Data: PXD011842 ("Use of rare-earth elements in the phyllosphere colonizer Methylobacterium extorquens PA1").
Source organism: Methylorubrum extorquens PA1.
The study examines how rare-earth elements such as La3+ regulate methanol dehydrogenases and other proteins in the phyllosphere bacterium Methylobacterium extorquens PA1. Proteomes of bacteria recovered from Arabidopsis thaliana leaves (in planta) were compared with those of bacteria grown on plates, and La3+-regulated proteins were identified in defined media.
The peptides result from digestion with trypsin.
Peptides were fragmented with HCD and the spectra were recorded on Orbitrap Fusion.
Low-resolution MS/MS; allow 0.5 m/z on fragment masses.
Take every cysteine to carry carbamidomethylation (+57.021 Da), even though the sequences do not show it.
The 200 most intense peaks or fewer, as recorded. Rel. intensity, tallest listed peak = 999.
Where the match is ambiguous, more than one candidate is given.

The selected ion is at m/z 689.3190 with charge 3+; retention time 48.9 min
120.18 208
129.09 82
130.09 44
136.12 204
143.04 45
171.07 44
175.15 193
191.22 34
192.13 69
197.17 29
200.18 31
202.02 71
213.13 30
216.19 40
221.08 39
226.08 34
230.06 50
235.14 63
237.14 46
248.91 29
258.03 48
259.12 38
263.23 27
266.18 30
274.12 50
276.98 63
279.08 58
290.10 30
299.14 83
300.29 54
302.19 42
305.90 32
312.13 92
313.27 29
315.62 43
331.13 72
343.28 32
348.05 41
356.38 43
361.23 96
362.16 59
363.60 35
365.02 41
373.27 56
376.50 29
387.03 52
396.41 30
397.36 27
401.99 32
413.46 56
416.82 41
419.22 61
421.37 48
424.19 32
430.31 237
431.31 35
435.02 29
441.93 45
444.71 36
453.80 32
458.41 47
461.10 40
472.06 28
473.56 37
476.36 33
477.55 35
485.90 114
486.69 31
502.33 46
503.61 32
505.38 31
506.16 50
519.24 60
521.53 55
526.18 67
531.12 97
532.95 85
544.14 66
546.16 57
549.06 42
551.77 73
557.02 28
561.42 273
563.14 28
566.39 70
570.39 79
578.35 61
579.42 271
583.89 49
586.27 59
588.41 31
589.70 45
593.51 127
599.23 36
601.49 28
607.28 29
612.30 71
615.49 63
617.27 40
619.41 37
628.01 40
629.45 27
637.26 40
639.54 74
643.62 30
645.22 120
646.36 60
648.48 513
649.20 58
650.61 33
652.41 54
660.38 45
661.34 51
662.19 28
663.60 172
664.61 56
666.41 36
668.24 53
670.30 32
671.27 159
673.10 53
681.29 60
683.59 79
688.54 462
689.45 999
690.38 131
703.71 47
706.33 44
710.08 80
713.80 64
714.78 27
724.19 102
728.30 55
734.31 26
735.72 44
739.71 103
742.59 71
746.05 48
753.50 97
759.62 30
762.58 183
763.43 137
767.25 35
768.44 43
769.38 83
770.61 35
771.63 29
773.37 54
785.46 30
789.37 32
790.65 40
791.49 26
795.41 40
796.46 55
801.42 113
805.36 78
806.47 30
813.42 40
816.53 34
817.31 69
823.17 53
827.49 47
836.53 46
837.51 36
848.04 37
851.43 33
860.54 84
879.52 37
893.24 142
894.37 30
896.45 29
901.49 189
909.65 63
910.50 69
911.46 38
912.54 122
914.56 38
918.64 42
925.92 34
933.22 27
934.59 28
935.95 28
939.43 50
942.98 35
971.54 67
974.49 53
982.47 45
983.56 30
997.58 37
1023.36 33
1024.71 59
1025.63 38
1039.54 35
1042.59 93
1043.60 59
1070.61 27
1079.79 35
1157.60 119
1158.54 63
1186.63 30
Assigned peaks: 648.48 = y6; 561.42 = y5; 579.42 = b10^2; 430.31 = y4; 120.18 = immonium F; 136.12 = immonium Y; 175.15 = y1; 901.49 = y16^2; 762.58 = y7; 1157.60 = b10; 753.50 = b13^2; 1042.59 = b9; 710.08 = b12^2; 683.59 = p-H2O^3; 566.39 = b4-H2O; 971.54 = b8; 1158.54 = b10 iso1; 909.65 = y8; 1043.60 = b9 iso1; 1024.71 = y9; 373.27 = y3; 274.12 = y2; 827.49 = b6; 237.14 = a2; 1025.63 = y9 iso1; 914.56 = b7; 431.31 = y4 iso1
ID: YTYRQDSGADFNSMGVVR - almost certain
Mods: none | Calculated monoisotopic mass: 2064.9323 Da | Matched intensity: 25% | Cleavages seen: 13 of 17 | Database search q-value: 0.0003 | Source protein: L,D-transpeptidase family protein (KEC54_08040, A0A1P8QIM4) | Position in protein: 284-301 | Order not fixed by the main ion series: Y1-T2, Y3-D6